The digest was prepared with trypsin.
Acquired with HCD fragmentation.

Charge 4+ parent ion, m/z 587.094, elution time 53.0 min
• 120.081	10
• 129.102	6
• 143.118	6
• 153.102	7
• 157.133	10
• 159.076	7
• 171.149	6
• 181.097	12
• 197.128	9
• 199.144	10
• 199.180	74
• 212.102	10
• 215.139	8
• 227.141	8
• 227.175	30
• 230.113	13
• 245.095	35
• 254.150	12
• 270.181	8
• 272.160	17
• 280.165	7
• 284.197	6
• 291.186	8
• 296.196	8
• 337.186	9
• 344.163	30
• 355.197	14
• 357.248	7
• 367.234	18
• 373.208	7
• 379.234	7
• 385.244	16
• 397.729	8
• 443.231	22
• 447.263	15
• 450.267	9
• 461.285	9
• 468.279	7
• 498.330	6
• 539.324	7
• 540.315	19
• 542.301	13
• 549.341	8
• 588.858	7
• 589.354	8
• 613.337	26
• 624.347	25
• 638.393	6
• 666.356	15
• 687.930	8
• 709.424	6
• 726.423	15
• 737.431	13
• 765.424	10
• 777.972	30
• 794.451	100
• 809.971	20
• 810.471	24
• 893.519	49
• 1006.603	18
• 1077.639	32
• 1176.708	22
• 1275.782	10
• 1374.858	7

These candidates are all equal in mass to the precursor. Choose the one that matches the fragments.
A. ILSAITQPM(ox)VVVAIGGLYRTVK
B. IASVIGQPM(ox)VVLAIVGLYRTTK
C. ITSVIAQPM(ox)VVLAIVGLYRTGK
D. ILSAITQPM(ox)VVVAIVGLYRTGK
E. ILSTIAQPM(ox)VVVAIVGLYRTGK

D

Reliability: 99%
Fragment assignments:
129.102 → y1-18
159.076 → internal SA
171.149 → internal VV-28
197.128 → internal IT-18
199.144 → internal VV
199.180 → a2
212.102 → internal TQ-18
215.139 → internal IT
227.175 → b2
230.113 → internal TQ
245.095 → internal PM(ox)
254.150 → internal LSA-18
270.181 → internal VVA
272.160 → internal LSA
284.197 → internal VAI
296.196 → b3-18
344.163 → internal PM(ox)V
357.248 → a4
367.234 → b4-18
373.208 → internal SAIT
385.244 → b4
397.729 → y7^2
443.231 → internal PM(ox)VV
447.263 → y8^2
461.285 → y4
498.330 → b5
539.324 → y10^2
540.315 → y15^3
542.301 → internal PM(ox)VVV
588.858 → y11^2
613.337 → internal PM(ox)VVVA
624.347 → y5
638.393 → y12^2
687.930 → y13^2
709.424 → b7-18
737.431 → y6
777.972 → y15-64^2
794.451 → y7
809.971 → y15^2
810.471 → y15^2 M+1
893.519 → y8
1006.603 → y9
1077.639 → y10
1176.708 → y11
1275.782 → y12
1374.858 → y13